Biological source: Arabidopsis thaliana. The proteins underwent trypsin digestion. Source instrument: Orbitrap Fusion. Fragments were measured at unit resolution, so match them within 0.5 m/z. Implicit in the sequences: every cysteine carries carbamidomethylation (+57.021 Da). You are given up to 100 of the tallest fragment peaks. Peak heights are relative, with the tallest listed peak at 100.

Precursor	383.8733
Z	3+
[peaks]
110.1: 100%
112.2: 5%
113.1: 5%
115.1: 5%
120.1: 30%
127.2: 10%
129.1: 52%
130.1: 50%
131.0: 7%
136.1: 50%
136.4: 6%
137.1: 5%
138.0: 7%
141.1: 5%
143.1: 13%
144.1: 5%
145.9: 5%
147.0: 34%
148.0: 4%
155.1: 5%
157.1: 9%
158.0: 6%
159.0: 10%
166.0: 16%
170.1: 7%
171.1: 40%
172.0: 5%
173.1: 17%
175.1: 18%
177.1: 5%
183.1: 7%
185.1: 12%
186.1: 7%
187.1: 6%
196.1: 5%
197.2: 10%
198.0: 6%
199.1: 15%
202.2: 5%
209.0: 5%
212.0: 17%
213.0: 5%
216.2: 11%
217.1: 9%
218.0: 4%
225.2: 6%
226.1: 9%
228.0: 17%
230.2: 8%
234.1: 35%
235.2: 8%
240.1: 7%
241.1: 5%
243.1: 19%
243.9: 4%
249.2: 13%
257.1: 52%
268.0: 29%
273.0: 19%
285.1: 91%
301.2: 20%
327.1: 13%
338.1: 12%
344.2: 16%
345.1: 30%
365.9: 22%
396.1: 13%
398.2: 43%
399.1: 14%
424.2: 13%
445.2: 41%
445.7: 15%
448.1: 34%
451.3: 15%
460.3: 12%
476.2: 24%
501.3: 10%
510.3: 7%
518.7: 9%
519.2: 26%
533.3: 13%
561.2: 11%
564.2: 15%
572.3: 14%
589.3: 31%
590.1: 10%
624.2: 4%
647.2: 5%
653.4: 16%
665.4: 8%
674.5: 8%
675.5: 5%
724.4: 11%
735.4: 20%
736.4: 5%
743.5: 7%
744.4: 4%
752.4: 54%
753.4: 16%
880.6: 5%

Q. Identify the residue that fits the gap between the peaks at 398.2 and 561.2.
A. The residue mass of tyrosine (Y) is 163.1, which matches the gap of 163.0.

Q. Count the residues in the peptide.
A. It contains 9 residues.

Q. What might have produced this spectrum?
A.
  LFHYLNQSK (0.99)

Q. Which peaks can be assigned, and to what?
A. y1 (147.0), y2 (234.1), y4 (476.2), y5 (589.3), y6 (752.4), y7^2 (445.2), y8^2 (519.2), b3 (398.2), b4 (561.2), y1-H2O (129.1), y3-H2O (344.2), y5-NH3 (572.3), b2-H2O (243.1), immonium H (110.1), immonium F (120.1), immonium Y (136.1), b3 iso1 (399.1), y5 iso1 (590.1), y6 iso1 (753.4)

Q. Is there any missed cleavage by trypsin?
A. None were missed.

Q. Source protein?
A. Myosin-17 (XI-K, F4K5J1), residues 278 to 286; number of other genes with the same peptide: 4.

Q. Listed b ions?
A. b3 and b4.